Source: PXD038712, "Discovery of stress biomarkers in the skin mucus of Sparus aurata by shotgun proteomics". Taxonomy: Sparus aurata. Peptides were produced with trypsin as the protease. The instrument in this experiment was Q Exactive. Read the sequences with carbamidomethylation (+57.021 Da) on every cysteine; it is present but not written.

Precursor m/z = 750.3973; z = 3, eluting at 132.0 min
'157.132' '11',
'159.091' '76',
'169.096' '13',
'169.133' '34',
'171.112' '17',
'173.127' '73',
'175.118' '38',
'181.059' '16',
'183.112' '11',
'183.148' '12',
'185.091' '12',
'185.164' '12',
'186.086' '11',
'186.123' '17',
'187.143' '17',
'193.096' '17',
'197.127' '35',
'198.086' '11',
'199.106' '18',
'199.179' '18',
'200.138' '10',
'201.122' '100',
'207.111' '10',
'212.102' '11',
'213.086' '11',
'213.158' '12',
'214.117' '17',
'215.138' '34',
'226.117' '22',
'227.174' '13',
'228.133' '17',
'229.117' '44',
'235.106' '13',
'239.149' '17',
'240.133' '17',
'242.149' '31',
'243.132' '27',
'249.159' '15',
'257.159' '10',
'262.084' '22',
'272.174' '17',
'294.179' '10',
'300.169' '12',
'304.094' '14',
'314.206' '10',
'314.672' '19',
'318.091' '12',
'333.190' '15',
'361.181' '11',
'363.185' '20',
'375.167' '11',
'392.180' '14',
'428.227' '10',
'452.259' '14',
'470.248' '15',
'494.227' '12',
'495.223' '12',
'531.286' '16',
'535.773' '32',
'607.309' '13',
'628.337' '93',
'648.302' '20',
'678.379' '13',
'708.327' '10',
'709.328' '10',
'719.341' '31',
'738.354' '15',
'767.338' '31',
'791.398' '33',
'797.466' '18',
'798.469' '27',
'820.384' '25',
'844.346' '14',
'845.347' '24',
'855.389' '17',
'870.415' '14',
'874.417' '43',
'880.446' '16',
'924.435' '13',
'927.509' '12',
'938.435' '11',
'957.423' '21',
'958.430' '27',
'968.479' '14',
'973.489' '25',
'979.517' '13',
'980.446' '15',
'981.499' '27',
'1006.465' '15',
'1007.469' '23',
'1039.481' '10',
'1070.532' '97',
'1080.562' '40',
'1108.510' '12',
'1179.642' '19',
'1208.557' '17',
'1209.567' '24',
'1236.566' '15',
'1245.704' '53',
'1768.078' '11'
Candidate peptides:
1. SILLNSHTDVVPVFQEHWK: 0.99
Modifications: none; Error: +2.7 ppm; Taxon: Sparus aurata; Neutral mass: 2248.170 Da; Residues the ladder does not order: S1-I2, L4-D9, F14-E16, W18-K19
Ions assigned: 159.091 [imm(W)], 173.127 [a2+], 183.112 [b2-H2O+], 201.122 [b2+], 314.206 [b3+], 333.190 [y2+], 470.248 [y3+], 535.773 [y8++], 738.354 [int PVFQEH], 874.417 [y6+], 968.479 [y16++], 973.489 [y7+], 981.499 [b9+], 1070.532 [y8+], 1080.562 [b10+]